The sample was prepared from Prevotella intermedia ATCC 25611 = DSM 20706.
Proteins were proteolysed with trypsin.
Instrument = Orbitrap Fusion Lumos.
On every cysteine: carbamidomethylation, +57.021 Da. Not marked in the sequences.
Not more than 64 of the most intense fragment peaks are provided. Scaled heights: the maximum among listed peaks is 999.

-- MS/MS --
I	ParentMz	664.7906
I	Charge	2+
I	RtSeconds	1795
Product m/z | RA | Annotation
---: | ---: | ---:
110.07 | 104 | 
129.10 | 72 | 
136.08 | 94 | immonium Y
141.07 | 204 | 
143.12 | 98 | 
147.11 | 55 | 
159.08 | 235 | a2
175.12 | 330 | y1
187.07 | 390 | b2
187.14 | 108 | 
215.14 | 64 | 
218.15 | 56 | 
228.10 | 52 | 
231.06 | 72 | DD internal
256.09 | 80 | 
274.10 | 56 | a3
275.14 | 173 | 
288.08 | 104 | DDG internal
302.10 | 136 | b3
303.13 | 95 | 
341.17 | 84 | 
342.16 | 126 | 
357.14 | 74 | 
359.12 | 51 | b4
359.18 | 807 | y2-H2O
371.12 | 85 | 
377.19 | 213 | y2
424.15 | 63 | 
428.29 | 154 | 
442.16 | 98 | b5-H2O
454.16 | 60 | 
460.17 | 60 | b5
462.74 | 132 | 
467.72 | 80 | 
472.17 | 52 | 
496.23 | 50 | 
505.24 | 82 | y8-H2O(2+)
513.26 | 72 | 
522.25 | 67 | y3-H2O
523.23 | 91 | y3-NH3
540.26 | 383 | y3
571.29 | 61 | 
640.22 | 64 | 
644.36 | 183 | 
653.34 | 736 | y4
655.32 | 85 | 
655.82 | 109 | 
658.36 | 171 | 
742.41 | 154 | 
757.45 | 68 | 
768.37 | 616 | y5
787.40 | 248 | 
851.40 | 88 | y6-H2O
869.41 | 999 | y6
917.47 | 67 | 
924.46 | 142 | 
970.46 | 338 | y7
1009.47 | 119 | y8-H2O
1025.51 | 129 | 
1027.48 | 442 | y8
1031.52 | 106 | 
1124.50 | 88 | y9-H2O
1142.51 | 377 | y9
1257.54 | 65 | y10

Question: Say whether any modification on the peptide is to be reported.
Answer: Yes. Modification(s): oxidation on W10.

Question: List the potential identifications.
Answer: ADDGTTDLYW[Oxidation]R
Conf.: 0.90

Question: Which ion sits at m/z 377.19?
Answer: The identity of the m/z 377.19 peak is y2: the last 2 residues (WR), charge 1+.